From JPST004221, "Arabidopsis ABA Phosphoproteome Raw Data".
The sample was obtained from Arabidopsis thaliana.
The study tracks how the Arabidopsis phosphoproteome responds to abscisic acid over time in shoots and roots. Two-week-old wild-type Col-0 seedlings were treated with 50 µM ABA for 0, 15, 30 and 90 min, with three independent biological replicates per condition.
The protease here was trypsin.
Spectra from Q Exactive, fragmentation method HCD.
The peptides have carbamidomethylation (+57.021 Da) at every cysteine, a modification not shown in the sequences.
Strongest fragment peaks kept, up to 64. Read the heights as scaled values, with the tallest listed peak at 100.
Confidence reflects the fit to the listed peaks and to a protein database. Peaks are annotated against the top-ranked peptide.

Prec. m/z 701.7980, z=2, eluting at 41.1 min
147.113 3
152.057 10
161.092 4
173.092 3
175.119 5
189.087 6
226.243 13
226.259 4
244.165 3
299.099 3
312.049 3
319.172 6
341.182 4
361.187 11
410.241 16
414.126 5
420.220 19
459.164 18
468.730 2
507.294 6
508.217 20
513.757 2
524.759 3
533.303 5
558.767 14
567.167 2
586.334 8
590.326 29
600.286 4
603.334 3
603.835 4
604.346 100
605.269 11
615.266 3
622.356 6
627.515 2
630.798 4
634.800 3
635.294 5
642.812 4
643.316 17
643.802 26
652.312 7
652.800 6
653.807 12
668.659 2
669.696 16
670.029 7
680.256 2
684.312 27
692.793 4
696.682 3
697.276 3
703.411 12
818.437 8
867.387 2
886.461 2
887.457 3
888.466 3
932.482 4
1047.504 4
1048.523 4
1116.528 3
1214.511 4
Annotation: y1 (175.119) | y3 (319.172) | y4 (420.220) | y5 (533.303) | y6 (590.326) | y7 (703.411) | y8 (818.437) | y9 (932.482) | y10 (1047.504) | y11 (1214.511) | b2 (189.087) | y11-H3PO4 (1116.528) | y11-H3PO4 2+ (558.767) | a2 (161.092) | precursor-H2O 2+ (692.793)
Leading candidate: STS(ph)DNDLGITGSR
Chance of being right: 99%
Monoisotopic mass: 1401.5773 Da
Precursor error: +2.9 ppm
Explained intensity: 23%
Backbone bonds with an ion: 10 of 12